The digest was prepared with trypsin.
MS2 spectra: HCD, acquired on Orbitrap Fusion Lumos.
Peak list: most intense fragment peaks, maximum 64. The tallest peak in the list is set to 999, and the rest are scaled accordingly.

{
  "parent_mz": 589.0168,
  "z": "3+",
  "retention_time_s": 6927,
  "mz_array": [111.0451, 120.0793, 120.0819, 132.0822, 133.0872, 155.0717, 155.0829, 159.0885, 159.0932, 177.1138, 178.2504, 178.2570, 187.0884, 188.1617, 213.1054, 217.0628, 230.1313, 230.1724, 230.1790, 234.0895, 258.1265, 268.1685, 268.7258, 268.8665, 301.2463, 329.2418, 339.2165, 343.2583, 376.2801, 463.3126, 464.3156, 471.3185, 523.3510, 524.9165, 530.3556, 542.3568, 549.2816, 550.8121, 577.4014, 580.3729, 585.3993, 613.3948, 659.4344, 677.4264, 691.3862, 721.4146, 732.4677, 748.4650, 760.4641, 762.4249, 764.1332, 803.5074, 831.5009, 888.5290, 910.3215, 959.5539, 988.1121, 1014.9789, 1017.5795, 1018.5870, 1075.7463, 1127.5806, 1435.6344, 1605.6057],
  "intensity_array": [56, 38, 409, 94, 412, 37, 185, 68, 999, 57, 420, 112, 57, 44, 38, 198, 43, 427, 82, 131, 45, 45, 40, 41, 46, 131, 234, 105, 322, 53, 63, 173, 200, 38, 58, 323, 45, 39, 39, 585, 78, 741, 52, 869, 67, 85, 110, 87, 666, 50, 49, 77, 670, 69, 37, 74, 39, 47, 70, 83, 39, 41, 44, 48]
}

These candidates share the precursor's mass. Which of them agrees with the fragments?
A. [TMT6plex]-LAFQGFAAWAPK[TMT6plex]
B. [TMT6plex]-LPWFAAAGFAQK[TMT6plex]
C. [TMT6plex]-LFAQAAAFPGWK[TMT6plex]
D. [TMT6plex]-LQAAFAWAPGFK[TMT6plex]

Selected: D, [TMT6plex]-LQAAFAWAPGFK[TMT6plex]. b and y ions with a match: 2 for A, 2 for B, 4 for C and 13 for D.

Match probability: 99%
Interpreted peaks:
- F immonium, 120.0819
- internal PG, 155.0829
- W immonium, 159.0932
- internal AW-CO, 230.1313
- cleaved tag, 230.1724
- internal AW, 258.1265
- y4(2+), 339.2165
- b1, 343.2583
- y1, 376.2801
- b2, 471.3185
- y2, 523.3510
- b3, 542.3568
- y3, 580.3729
- a4, 585.3993
- b4, 613.3948
- y4, 677.4264
- a5, 732.4677
- y5, 748.4650
- b5, 760.4641
- a6, 803.5074
- b6, 831.5009
- b7, 1017.5795
- b7 M+1, 1018.5870